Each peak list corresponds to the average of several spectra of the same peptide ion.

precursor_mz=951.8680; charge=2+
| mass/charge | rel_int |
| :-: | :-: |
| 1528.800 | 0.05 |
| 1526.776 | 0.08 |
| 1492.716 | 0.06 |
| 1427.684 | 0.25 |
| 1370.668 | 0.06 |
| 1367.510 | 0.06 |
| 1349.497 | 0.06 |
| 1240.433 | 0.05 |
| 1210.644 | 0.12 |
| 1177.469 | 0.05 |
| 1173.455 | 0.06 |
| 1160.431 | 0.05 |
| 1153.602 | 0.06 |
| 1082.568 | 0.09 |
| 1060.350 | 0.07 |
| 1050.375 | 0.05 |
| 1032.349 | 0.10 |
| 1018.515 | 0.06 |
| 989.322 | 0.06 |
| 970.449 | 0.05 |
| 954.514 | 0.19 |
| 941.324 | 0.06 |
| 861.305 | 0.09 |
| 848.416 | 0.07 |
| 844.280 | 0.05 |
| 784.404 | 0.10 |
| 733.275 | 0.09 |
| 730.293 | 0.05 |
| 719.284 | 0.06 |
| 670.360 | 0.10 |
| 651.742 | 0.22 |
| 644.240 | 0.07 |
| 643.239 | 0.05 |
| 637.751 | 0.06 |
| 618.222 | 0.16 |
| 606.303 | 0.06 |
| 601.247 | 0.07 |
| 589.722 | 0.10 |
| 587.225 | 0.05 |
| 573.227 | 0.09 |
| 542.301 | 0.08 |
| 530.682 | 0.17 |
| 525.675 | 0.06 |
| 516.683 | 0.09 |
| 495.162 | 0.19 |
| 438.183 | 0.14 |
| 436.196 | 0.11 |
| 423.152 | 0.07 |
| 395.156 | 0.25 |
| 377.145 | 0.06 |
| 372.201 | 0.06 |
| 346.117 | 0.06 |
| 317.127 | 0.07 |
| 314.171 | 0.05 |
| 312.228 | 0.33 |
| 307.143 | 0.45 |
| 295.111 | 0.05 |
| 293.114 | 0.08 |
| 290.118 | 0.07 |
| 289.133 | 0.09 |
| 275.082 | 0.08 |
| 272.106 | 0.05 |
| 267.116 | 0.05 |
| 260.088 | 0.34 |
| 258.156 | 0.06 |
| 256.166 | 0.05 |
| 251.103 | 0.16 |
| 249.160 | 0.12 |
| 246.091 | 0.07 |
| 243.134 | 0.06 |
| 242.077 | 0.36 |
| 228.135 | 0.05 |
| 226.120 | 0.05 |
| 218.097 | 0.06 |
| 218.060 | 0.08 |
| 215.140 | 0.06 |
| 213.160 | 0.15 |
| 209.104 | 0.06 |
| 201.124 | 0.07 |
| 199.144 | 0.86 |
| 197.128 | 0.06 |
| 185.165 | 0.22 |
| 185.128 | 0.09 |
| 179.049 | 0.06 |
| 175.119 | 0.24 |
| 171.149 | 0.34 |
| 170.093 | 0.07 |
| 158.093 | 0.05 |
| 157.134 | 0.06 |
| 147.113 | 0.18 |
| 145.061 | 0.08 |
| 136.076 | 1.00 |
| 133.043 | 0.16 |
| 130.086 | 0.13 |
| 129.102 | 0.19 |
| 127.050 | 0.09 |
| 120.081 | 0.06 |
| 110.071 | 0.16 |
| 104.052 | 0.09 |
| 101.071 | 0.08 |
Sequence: GSDYIGDQDAIEYMC[+57.0215]K + a potassium ion in place of a proton (+37.956 Da) (site open)
Confidence: 99%
Protein: Succinate dehydrogenase flavoprotein subunit (sdhA, P0AC41); Species: Escherichia coli
Fragment matches: 147.113 is y1, 307.143 is y2, 438.183 is y3, 601.247 is y4, 730.293 is y5, 1367.510 is y11, 145.061 is b2, 260.088 is b3, 423.152 is b4, 989.322 is b9, 1060.350 is b10, 1173.455 is b11, 129.102 is y1-H2O, 130.086 is y1-NH3, 289.133 is y2-H2O, 290.118 is y2-NH3, 1050.375 is y8-NH3, 589.722 is y9-NH3^2, 1349.497 is y11-H2O, 127.050 is b2-H2O, 242.077 is b3-H2O, 395.156 is a4, 314.171 is int AIE, 101.071 is immonium Q, 104.052 is immonium M, 133.043 is immonium C(cam), 136.076 is immonium Y

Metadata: Organism(s): Escherichia coli. Spectra were acquired by HCD fragmentation.